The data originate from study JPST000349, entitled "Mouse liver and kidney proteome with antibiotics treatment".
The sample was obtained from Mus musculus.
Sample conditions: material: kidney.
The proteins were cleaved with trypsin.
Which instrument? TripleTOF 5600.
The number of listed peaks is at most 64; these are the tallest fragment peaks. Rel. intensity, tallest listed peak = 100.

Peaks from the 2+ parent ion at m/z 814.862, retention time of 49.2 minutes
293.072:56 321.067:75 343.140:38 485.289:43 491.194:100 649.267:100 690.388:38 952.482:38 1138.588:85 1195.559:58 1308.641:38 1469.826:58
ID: C(+57.02)C(+57.02)LGWDFSTQQVK - 90%
Theoretical neutral mass: 1627.7123 Da
Bonds covered: 4 of 12
Residues the ladder does not order: G4-W5, D6-F7, S8-K13
Peak labels:
- 293.072: a(2)
- 321.067: b(2)
- 690.388: y(6)
- 952.482: y(8)
- 1195.559: y(10)
- 1308.641: y(11)